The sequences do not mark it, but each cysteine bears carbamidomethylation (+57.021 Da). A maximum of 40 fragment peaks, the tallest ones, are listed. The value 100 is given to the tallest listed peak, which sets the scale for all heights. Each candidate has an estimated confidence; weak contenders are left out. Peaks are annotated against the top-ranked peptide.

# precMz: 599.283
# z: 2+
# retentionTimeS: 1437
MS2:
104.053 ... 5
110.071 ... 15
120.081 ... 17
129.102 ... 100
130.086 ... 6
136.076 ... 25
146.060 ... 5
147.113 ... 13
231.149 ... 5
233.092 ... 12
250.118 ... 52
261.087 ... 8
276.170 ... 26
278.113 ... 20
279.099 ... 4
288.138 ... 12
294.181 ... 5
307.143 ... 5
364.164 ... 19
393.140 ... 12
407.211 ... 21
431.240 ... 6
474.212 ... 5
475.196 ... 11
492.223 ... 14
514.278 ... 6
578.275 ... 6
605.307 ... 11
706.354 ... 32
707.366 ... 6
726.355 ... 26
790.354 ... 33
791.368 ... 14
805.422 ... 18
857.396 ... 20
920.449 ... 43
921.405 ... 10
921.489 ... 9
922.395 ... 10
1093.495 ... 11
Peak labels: {"y1 +K": 147.113, "y2 +C": 307.143, "y3 +G": 364.164, "y4 +Q": 492.223, "y5 +I": 605.307, "y7 +VT": 805.422, "y8 +D": 920.449, "b2 +NY": 278.113, "b3 +D": 393.140, "y1-H2O": 129.102, "y1-NH3": 130.086, "y4-H2O": 474.212, "y4-NH3": 475.196, "b2-NH3": 261.087, "a2": 250.118, "YD internal": 279.099, "Imm-Y": 136.076}
Best candidate: NYDVTIQGCK 0.99
Mods: only the fixed ones | Molecular formula: C50H80N14O18S | Calculated mass: 1196.5496 Da | Explained intensity: 54% | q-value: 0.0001 | Source protein: Alpha-protein kinase 3 (ALPK3, Q96L96) | Protein's organism: Homo sapiens | Residues the ladder does not order: N1-Y2, V4-T5

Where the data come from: Material from Homo sapiens was analysed. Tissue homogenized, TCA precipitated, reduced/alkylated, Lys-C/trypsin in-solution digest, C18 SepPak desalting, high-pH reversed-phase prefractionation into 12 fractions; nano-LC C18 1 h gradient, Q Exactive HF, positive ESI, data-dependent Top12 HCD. Sample conditions: material: right atrium biopsy; clinical group: mitral valve regurgitation; fraction: 10. Proteolytic enzyme: trypsin. Dissociation method: HCD.